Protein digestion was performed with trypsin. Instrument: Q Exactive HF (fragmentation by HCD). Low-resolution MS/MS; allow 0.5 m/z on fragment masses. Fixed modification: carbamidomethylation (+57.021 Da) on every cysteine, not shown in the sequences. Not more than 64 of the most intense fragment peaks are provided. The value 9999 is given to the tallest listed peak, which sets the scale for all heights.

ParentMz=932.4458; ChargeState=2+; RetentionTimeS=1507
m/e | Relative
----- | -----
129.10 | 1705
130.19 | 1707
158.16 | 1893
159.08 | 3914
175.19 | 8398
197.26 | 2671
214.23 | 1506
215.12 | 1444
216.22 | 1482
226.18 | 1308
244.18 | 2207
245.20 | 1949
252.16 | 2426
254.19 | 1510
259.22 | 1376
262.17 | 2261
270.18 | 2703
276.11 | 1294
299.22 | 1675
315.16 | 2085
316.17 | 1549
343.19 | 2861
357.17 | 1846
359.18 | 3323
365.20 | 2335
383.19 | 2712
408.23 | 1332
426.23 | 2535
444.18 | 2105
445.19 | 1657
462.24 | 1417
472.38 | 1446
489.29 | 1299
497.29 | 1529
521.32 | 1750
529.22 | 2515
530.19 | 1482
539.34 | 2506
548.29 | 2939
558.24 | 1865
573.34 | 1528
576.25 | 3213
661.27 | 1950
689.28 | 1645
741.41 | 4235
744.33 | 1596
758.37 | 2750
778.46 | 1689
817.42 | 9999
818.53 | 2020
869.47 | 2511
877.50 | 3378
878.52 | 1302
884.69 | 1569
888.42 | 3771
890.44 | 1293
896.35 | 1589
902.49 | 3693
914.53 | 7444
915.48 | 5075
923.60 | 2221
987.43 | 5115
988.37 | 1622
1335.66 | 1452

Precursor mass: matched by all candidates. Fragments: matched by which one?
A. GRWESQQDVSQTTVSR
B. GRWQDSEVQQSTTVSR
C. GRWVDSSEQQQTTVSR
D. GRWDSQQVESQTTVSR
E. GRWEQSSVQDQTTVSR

Candidate A.

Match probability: 99%
Ion assignments: 175.19 is y1, 987.43 is b8, 159.08 is Imm-W, 877.50 is y8, 343.19 is y3-18, 383.19 is b3-17, 529.22 is b4, 262.17 is y2, 923.60 is prec-18^2, 244.18 is y2-18, 158.16 is y1-17, 778.46 is y7, 988.37 is b8+i, 744.33 is b6, 214.23 is b2, 1335.66 is y12, 462.24 is y4, 878.52 is y8+i